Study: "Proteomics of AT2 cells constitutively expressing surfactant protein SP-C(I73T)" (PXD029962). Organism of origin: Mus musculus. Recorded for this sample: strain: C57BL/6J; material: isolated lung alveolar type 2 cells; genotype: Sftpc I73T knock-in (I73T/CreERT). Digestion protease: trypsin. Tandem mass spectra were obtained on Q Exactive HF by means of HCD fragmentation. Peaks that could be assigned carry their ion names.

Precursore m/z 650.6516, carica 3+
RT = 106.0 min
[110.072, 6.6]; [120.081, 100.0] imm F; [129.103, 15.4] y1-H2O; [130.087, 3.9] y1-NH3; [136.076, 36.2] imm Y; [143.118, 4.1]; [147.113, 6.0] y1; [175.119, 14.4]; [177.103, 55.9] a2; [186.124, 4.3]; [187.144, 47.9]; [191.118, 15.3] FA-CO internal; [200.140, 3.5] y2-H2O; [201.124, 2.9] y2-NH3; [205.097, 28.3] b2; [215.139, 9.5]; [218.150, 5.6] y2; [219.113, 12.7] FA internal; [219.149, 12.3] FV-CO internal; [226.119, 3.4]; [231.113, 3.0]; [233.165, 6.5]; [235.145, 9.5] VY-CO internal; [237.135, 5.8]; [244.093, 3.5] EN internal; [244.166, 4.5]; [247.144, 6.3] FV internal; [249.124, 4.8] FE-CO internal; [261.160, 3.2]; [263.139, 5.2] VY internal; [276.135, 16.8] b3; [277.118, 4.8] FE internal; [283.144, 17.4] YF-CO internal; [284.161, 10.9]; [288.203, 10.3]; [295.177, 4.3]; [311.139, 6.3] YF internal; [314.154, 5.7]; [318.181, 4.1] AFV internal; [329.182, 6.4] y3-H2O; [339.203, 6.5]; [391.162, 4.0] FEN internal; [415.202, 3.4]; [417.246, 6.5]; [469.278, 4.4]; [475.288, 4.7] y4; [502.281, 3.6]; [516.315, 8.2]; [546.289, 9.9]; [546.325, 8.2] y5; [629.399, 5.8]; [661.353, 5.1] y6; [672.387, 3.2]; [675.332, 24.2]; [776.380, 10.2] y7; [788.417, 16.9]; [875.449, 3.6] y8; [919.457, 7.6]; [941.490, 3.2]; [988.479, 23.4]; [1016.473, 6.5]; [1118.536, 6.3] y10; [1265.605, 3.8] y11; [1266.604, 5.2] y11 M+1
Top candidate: GFAFVYFENVDDAKEAK
Confidence: 0.99
Next best: none
Modifications: none; Elemental formula: C91H128N20O28; Explained intensity: 61%; Bonds covered: 11 of 16; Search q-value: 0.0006; Organism: Mus musculus; Observed mass: 1948.933 Da; Order not fixed by the main ion series: G1-F2, F4-Y6, E8-N9, K14-E15